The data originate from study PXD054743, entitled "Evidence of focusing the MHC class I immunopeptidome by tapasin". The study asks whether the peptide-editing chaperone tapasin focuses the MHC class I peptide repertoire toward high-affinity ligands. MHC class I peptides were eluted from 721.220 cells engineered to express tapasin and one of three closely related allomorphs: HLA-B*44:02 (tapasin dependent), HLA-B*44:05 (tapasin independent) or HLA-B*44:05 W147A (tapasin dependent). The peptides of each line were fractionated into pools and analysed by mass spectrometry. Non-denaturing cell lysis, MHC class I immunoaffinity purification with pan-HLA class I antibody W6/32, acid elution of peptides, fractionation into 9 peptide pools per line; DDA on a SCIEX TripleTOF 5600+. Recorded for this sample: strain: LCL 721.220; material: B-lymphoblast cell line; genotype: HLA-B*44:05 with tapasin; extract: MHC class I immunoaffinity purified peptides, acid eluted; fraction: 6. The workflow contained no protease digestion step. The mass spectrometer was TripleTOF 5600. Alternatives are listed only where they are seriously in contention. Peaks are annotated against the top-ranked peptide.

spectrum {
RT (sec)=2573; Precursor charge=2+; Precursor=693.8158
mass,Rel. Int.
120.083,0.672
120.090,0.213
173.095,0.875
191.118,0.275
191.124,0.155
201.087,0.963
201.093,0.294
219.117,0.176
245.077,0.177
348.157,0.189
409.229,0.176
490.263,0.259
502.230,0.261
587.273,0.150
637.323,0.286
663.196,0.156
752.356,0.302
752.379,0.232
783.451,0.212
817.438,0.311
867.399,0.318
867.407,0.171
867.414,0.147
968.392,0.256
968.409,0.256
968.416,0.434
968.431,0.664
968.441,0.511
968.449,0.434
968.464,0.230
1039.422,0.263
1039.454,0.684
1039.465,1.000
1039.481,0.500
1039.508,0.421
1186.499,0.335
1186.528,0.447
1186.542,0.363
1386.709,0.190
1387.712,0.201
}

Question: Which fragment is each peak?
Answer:
* 1039.465 = y9
* 201.087 = b2
* 173.095 = a2
* 120.083 = immonium F
* 968.431 = y8
* 1186.542 = y10
* 867.399 = y7
* 752.356 = y6
* 637.323 = y5
* 502.230 = b5-H2O
* 348.157 = b3
* 245.077 = internal-DE

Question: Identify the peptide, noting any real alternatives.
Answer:
1. AEFATDDEVSRF (secure, 99%)

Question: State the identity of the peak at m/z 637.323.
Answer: m/z 637.323 = y5; the last 5 residues (EVSRF), charge 1+.

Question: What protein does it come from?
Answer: Trinucleotide repeat-containing gene 6B protein (TNRC6B, Q9UPQ9), residues 1715 to 1726.

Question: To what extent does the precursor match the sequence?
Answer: Using the theoretical m/z of 693.8122, one obtains an error of +5.1 ppm.

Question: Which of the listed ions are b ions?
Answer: b2 and b3.